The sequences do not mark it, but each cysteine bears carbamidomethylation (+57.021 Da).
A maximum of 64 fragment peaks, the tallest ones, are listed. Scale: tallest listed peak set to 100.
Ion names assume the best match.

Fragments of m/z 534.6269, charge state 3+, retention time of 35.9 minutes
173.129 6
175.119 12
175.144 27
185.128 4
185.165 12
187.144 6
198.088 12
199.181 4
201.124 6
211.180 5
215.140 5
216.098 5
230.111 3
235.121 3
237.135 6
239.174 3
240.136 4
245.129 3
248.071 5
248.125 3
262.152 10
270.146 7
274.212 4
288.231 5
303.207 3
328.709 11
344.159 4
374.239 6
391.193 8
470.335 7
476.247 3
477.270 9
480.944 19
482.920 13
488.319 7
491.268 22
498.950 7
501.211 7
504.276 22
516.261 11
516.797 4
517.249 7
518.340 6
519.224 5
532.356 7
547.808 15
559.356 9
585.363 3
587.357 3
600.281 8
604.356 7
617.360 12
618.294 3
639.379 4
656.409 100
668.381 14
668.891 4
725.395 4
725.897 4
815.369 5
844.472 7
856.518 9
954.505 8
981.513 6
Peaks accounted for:
175.119	y1
488.319	y4
559.356	y5
656.409	y6
328.709	y6^2+
856.518	y8
248.071	b2
519.224	b5
618.294	b6
639.379	y6-NH3
501.211	b5-H2O
600.281	b6-H2O
815.369	b8-H2O
270.146	int(PAT)
Matches:
  CSLGTVQSIPATVLR	0.99
Modified residues: only the fixed ones
Monoisotopic mass: 1600.8607 Da
Precursor mass error: -1.1 ppm
Backbone bonds with an ion: 8 of 14
Measured neutral mass: 1600.859 Da
Order taken from the database: C1-S2, L3-T5, S8-I9, T12-L14
Likely also present: AIFREQVHLIQNAIIESR, 4+, precursor 535.05. Ions: b2 185.128, y2 262.152, y3 391.193, y4 504.276, y5 617.360, b7 844.472

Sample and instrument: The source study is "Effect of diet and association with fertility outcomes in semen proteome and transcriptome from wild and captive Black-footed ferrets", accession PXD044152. The sample material stems from Mustela nigripes. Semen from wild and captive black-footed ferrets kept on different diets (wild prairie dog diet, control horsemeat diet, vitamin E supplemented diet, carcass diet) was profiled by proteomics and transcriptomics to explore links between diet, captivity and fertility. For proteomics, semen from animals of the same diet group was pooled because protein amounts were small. The sample: material: semen (pooled by diet group); method: C18 nanoLC 60 min, Orbitrap Exploris 480, data-dependent acquisition. The sample was digested using trypsin.